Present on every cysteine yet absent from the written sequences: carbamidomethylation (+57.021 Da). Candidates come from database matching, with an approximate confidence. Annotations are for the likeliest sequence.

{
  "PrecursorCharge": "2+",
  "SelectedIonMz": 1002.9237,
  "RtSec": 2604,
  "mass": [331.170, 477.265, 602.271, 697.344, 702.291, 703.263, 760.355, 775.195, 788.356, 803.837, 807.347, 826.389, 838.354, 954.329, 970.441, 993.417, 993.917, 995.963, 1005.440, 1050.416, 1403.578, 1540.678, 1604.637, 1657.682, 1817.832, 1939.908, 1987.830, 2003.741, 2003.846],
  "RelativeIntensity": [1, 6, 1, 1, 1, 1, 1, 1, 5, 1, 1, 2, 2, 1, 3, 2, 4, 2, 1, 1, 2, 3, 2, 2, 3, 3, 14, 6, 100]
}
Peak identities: y5 at 477.265 | b6 at 602.271 | y7 at 697.344 | y12(2+) at 702.291 | a7 at 760.355 | b7 at 788.356 | y8 at 826.389 | y15(2+) at 838.354 | parent-18(2+) at 993.917 | b9 at 1050.416 | y12 at 1403.578 | y14 at 1604.637 | y15-18 at 1657.682
First choice: LSEASNWM[+15.9949]DEEGYTAGTK 90%
Mods: oxidation on M8; Elemental formula: C84H125N21O34S; Calculated mass: 2003.8419 Da; Error: -4.5 ppm; Intensity explained: 18%; Backbone bonds with an ion: 8 of 17; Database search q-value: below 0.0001; Neutral mass: 2003.833 Da; Residues the ladder does not order: L1-E3, S5-N6, M8-D9, G12-Y13, T14-K18

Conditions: Cleavage enzyme: trypsin. The measurements were made on timsTOF Pro.